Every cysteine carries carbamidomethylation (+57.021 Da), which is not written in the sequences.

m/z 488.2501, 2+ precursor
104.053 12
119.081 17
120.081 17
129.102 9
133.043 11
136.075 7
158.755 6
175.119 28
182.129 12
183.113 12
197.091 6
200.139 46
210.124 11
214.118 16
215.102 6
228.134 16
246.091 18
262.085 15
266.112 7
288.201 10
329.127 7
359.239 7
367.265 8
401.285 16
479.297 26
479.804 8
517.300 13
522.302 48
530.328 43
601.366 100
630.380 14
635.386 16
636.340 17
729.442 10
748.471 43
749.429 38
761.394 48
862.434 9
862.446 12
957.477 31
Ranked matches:
1. [Acetyl]-ATCAEILR - 99%
Bond coverage: 7 of 7; From protein: ATP-binding cassette sub-family F member 3 (ABCF3, Q9NUQ8); Protein positions: 2-9; Species: Homo sapiens; Order not fixed by the main ion series: none
Ions assigned: 175.119 y1, 288.201 y2, 401.285 y3, 530.328 y4, 601.366 y5, 761.394 y6, 862.446 y7, 215.102 b2, 197.091 b2-18, 133.043 imm(C(cam))

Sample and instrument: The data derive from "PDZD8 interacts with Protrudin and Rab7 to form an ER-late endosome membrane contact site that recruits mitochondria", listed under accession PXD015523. Organism(s): Homo sapiens. Sample conditions: strain: HCT116; material: cells; treatment: DSP crosslinking; extract: immunoprecipitation, on-bead tryptic digest. The protein sample was treated with trypsin for digestion. For these measurements the instrument was Q Exactive Plus. The software merged each recognised isotope cluster into one peak at charge 1.